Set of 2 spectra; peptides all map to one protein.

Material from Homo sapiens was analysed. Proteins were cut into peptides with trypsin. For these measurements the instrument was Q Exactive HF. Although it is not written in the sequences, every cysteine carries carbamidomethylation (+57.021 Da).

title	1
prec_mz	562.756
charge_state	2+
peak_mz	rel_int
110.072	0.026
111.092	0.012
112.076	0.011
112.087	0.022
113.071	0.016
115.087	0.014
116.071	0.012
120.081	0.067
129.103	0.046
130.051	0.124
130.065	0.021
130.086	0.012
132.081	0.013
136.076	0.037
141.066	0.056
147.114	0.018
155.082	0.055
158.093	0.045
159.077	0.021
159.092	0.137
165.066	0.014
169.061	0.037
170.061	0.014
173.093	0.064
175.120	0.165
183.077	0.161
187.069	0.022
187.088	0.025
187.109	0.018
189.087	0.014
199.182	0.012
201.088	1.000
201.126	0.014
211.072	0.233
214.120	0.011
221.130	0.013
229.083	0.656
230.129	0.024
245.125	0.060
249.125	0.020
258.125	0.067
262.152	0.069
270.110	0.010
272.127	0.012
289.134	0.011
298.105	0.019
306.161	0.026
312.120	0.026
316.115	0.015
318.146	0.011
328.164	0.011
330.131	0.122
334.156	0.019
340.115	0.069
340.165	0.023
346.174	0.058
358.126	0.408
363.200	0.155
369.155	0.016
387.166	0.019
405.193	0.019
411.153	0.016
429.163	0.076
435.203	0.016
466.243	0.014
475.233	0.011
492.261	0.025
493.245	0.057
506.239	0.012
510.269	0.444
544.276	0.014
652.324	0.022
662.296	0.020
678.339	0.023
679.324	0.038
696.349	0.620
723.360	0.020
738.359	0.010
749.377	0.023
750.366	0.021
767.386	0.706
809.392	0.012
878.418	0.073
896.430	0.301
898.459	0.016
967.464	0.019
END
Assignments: y1 +R 175.120, y2 +S 262.152, y3 +T 363.200, y4 +F 510.269, y5 +W 696.349, y6 +A 767.386, y7 +E 896.430, y8 +A 967.464, b2 +(ac)-DA 229.083, b3 +E 358.126, b4 +A 429.163, y1-NH3 158.093, y2-NH3 245.125, y3-NH3 346.174, y4-H2O 492.261, y4-NH3 493.245, y5-H2O 678.339, y5-NH3 679.324, y5-NH3(2+) 340.165, y6-H2O 749.377, y6-NH3 750.366, y7-H2O 878.418, y8-H2O(2+) 475.233, b2-H2O 211.072, b3-H2O 340.115, b4-H2O 411.153, a1 130.051, a2 201.088, a3 330.131, internal TS 189.087, internal FT-CO 221.130, internal AW-CO 230.129, internal FT 249.125, internal AW 258.125, internal AEA 272.127, internal WF-CO 306.161, internal WF 334.156, internal EAW-H2O 369.155, internal EAW 387.166, internal AWF 405.193, internal WFT 435.203, internal AWFT 506.239, immonium R-NH3 112.087, immonium F 120.081, immonium W 159.092
Top candidate: (ac)-DAEAWFTSR (good)

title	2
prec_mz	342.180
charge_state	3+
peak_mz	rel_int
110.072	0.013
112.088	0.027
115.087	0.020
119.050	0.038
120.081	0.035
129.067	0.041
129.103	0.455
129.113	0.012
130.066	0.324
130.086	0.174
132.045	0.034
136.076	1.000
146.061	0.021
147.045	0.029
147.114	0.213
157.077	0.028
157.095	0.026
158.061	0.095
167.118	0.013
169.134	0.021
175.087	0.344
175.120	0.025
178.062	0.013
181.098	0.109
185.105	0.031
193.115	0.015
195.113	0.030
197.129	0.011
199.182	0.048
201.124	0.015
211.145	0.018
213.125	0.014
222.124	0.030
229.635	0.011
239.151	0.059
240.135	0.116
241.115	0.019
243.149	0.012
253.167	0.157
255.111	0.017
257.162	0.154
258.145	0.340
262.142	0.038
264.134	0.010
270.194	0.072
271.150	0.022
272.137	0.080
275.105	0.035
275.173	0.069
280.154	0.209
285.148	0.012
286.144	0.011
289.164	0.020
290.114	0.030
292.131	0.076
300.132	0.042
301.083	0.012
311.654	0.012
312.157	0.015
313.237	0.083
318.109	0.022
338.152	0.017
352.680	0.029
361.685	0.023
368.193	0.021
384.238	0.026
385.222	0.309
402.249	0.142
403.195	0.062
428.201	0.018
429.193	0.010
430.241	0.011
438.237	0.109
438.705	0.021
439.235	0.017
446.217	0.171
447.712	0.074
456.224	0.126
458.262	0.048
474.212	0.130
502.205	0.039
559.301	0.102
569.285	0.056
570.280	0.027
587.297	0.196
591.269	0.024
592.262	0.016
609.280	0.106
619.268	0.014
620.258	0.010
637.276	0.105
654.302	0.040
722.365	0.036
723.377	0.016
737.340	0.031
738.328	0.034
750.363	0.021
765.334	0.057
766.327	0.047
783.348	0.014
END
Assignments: y1 +K 147.114, y2 +Q 275.173, y3 +Y 438.237, y6(2+) +RDW(ox) 456.224, b2 +IR 270.194, b3 +D 385.222, b3(2+) 193.115, b4 +W(ox) 587.297, b5 +Y 750.363, y1-H2O 129.103, y1-NH3 130.086, y2-H2O 257.162, y2-NH3 258.145, y6-NH3(2+) 447.712, b2-NH3 253.167, b3-NH3 368.193, b4-H2O 569.285, b4-H2O(2+) 285.148, a4 559.301, a5 722.365, internal YQ-CO 264.134, internal RD 272.137, internal DW(ox)-CO 290.114, internal YQ 292.131, internal DW(ox) 318.109, internal RDW(ox) 474.212, internal RDW(ox)Y 637.276, immonium R-NH3 112.088, immonium R 129.113, immonium Y 136.076
Top candidate: IRDW(ox)YQK (good)

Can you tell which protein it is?
Keratin, type I cytoskeletal 19 (KRT19, P08727).

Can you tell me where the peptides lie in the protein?
IRDWYQK (112-118), DAEAWFTSR (266-274).

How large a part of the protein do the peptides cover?
Together they cover 16 out of 400 residues (4%).